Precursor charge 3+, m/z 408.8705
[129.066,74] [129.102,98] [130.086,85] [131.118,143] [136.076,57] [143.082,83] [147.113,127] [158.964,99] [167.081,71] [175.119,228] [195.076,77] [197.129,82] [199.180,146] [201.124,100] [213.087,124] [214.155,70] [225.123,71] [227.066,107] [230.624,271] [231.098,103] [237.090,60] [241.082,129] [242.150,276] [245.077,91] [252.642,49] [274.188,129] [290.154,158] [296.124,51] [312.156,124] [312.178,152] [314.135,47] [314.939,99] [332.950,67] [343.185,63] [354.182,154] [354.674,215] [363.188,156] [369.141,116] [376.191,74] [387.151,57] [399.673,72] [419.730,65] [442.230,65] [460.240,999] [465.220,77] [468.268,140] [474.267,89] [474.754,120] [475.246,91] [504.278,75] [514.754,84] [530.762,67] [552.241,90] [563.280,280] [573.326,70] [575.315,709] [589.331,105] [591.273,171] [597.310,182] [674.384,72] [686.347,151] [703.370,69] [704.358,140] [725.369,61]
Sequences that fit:
1) EEQLQEGVHR | 99%
PTMs: none
Precursor mass error: +0.2 ppm
Cleavages seen: 6 of 9
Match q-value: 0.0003
Annotation:
[129.066,74][n/a] [129.102,98][n/a] [130.086,85][n/a] [131.118,143][n/a] [136.076,57][n/a] [143.082,83][n/a] [147.113,127][n/a] [158.964,99][n/a] [167.081,71][n/a] [175.119,228][y1] [195.076,77][n/a] [197.129,82][n/a] [199.180,146][n/a] [201.124,100][n/a] [213.087,124][n/a] [214.155,70][n/a] [225.123,71][n/a] [227.066,107][n/a] [230.624,271][n/a] [231.098,103][a2] [237.090,60][n/a] [241.082,129][b2-H2O] [242.150,276][n/a] [245.077,91][n/a] [252.642,49][n/a] [274.188,129][n/a] [290.154,158][y5-H2O(2+)] [296.124,51][n/a] [312.156,124][n/a] [312.178,152][y2] [314.135,47][n/a] [314.939,99][n/a] [332.950,67][n/a] [343.185,63][n/a] [354.182,154][y6-H2O(2+)] [354.674,215][y6-NH3(2+)] [363.188,156][y6(2+)] [369.141,116][b3-H2O] [376.191,74][n/a] [387.151,57][b3] [399.673,72][n/a] [419.730,65][y7(2+)] [442.230,65][n/a] [460.240,999][n/a] [465.220,77][n/a] [468.268,140][y4] [474.267,89][n/a] [474.754,120][y8-H2O(2+)] [475.246,91][y8-NH3(2+)] [504.278,75][n/a] [514.754,84][n/a] [530.762,67][n/a] [552.241,90][n/a] [563.280,280][n/a] [573.326,70][n/a] [575.315,709][n/a] [589.331,105][n/a] [591.273,171][n/a] [597.310,182][y5] [674.384,72][n/a] [686.347,151][n/a] [703.370,69][n/a] [704.358,140][n/a] [725.369,61][y6]

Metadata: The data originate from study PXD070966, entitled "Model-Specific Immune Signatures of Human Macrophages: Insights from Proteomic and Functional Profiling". The biological source of the sample is Homo sapiens. Sample conditions: material: PBMC-derived macrophages; treatment: IFN-gamma; dose: 10 ng/mL; time: 48 h; medium: RPMI-1640 with 5% human serum and M-CSF. Protein digestion was performed with trypsin. Measured on Orbitrap Exploris 480 (HCD).